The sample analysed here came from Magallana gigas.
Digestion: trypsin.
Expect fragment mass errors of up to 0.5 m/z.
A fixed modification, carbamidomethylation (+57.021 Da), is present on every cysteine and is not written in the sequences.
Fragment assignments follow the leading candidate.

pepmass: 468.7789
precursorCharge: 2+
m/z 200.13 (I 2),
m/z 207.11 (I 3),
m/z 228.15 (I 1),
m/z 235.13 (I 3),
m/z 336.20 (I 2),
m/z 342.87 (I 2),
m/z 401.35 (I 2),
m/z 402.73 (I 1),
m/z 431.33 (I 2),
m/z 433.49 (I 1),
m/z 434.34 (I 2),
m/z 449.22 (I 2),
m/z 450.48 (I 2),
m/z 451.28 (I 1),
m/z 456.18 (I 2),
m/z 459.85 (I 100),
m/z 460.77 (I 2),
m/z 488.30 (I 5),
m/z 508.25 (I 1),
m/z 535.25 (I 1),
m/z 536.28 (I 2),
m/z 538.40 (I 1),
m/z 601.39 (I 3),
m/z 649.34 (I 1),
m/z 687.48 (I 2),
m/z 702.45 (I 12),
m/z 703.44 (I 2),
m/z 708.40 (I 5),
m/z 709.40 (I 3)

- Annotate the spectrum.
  {"488.30": "y4", "601.39": "y5", "702.45": "y6", "235.13": "b2", "336.20": "b3", "342.87": "y6-18^2", "207.11": "a2", "459.85": "prec-18^2", "703.44": "y6+i"}

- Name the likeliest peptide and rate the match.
  AYTLSILR [very high, 99%]

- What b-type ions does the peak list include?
  b2 and b3.